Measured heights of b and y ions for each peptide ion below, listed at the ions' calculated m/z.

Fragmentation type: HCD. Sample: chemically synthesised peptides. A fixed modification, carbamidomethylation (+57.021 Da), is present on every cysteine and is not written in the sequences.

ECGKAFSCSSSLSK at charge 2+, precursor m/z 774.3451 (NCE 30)
Masse 147.113 Int. 19 <y1>
Masse 234.145 Int. 58 <y2>
Masse 290.081 Int. 27 <b2>
Masse 347.102 Int. 4 <b3>
Masse 347.229 Int. 15 <y3>
Masse 434.261 Int. 12 <y4>
Masse 475.197 Int. 10 <b4>
Masse 521.293 Int. 11 <y5>
Masse 546.234 Int. 23 <b5>
Masse 601.298 Int. 13 <y11^2>
Masse 608.325 Int. 14 <y6>
Masse 629.808 Int. 35 <y12^2>
Masse 693.302 Int. 13 <b6>
Masse 701.292 Int. 4 <b13^2>
Masse 709.824 Int. 41 <y13^2>
Masse 768.356 Int. 18 <y7>
Masse 780.334 Int. 4 <b7>
Masse 855.388 Int. 68 <y8>
Masse 940.365 Int. 5 <b8>
Masse 1002.456 Int. 80 <y9>
Masse 1073.493 Int. 100 <y10>
Masse 1258.610 Int. 37 <y12>
Masse 1314.545 Int. 6 <b12>
Masse 1401.577 Int. 6 <b13>

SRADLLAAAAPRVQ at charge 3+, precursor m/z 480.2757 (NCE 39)
Masse 147.076 Int. 4 <y1>
Masse 244.140 Int. 3 <b2>
Masse 246.145 Int. 5 <y2>
Masse 250.153 Int. 12 <y4^2>
Masse 272.148 Int. 1 <b5^2>
Masse 285.672 Int. 2 <y5^2>
Masse 315.178 Int. 2 <b3>
Masse 328.690 Int. 3 <b6^2>
Masse 364.208 Int. 4 <b7^2>
Masse 402.246 Int. 4 <y3>
Masse 430.204 Int. 74 <b4>
Masse 499.299 Int. 100 <y4>
Masse 543.289 Int. 73 <b5>
Masse 570.336 Int. 41 <y5>
Masse 641.373 Int. 52 <y6>
Masse 656.373 Int. 55 <b6>
Masse 712.410 Int. 29 <y7>
Masse 727.410 Int. 51 <b7>
Masse 783.447 Int. 20 <y8>
Masse 798.447 Int. 20 <b8>
Masse 869.484 Int. 5 <b9>

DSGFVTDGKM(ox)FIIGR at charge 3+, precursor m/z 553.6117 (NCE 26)
Masse 175.119 Int. 2 <y1>
Masse 203.066 Int. 23 <b2>
Masse 232.140 Int. 7 <y2>
Masse 260.088 Int. 12 <b3>
Masse 345.224 Int. 19 <y3>
Masse 376.710 Int. 2 <y6^2>
Masse 407.156 Int. 18 <b4>
Masse 440.757 Int. 2 <y7^2>
Masse 458.309 Int. 7 <y4>
Masse 469.268 Int. 19 <y8^2>
Masse 506.225 Int. 6 <b5>
Masse 526.781 Int. 16 <y9^2>
Masse 577.305 Int. 90 <y10^2>
Masse 605.377 Int. 8 <y5>
Masse 626.840 Int. 100 <y11^2>
Masse 700.374 Int. 22 <y12^2>
Masse 728.884 Int. 71 <y13^2>
Masse 752.412 Int. 4 <y6>
Masse 772.401 Int. 2 <y14^2>
Masse 937.529 Int. 1 <y8>
Masse 1052.556 Int. 1 <y9>
Masse 1153.603 Int. 1 <y10>